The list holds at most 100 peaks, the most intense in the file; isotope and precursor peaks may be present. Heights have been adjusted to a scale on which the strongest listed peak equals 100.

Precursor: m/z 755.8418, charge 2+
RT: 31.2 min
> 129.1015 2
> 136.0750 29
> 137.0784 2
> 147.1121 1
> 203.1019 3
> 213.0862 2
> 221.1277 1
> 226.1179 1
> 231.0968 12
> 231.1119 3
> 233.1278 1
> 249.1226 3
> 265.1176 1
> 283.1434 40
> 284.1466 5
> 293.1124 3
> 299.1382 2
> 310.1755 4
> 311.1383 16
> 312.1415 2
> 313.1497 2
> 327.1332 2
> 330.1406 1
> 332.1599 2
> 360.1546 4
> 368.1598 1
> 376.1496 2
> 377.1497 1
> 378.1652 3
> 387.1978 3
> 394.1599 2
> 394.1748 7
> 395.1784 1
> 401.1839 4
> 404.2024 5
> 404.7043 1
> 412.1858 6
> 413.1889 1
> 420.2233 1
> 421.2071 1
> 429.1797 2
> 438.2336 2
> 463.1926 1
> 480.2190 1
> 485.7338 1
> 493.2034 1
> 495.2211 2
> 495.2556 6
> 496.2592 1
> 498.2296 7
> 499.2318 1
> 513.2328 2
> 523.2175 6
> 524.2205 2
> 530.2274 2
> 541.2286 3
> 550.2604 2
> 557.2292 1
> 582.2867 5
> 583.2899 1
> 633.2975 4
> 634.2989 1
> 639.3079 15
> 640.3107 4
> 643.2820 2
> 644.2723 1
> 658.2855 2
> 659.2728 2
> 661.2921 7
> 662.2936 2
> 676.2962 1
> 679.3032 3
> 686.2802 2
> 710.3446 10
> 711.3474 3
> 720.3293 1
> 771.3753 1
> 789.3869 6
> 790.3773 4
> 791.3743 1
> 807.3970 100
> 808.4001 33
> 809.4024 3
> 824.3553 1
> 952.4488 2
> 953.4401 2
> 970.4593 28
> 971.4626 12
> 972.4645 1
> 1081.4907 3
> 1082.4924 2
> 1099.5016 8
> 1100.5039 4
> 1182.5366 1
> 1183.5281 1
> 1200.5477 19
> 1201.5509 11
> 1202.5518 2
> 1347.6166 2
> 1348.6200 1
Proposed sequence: YFTEYPAGSGQYK (confidence 99%)
Elemental formula: C71H95N15O22
Monoisotopic mass: 1509.6776 Da
Mass error: -5.7 ppm
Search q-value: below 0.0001
From protein: RagB/SusD domain protein (Fjoh_0404, A5FMX2)
Position in protein: 300-312
Residues whose order the peaks leave open: none
Marked peaks:
  147.11 y1
  310.18 y2
  438.23 y3
  495.26 y4
  582.29 y5
  639.31 y6
  710.34 y7
  807.40 y8
  404.20 y8 2+
  970.46 y9
  485.73 y9 2+
  1099.50 y10
  550.26 y10 2+
  1200.55 y11
  1347.62 y12
  311.14 b2
  412.19 b3
  541.23 b4
  129.10 y1-H2O
  420.22 y3-H2O
  421.21 y3-NH3
  789.39 y8-H2O
  790.38 y8-NH3
  952.45 y9-H2O
  953.44 y9-NH3
  1081.49 y10-H2O
  1182.54 y11-H2O
  1183.53 y11-NH3
  394.17 b3-H2O
  523.22 b4-H2O
  686.28 b5-H2O
  283.14 a2
  513.23 a4
  203.10 TE-CO internal
  213.09 TE-H2O internal
  221.13 FT-CO internal
  226.12 PAG internal
  231.10 TE internal
  231.11 FT-H2O internal
  249.12 FT internal
  265.12 EY-CO internal
  293.11 EY internal
  313.15 PAGS internal
  330.14 GSGQ internal
  332.16 YPA internal
  360.15 FTE-H2O internal
  376.15 TEY-H2O internal
  378.17 FTE internal
  394.16 TEY internal
  498.23 PAGSGQ internal
  136.08 Y immonium
  137.08 Y immonium isotope
  284.15 a2 isotope
  312.14 b2 isotope
  377.15 TEY-H2O internal isotope
  395.18 b3-H2O isotope
  404.70 y8 2+ isotope
  413.19 b3 isotope
  496.26 y4 isotope
  499.23 PAGSGQ internal isotope
  524.22 b4-H2O isotope
  583.29 y5 isotope
  640.31 y6 isotope
  711.35 y7 isotope
  791.37 y8-NH3 isotope
  808.40 y8 isotope
  809.40 y8 2nd isotope
  971.46 y9 isotope
  972.46 y9 2nd isotope
  1082.49 y10-H2O isotope
  1100.50 y10 isotope
  1201.55 y11 isotope
  1202.55 y11 2nd isotope
  1348.62 y12 isotope

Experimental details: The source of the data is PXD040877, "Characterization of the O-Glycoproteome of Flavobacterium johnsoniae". The origin of the sample is Flavobacterium johnsoniae UW101. The sample: strain: UW101; extract: SDS-PAGE gel bands, trypsin digest. Proteins were subjected to digestion with trypsin. Instrument = Orbitrap Fusion Lumos.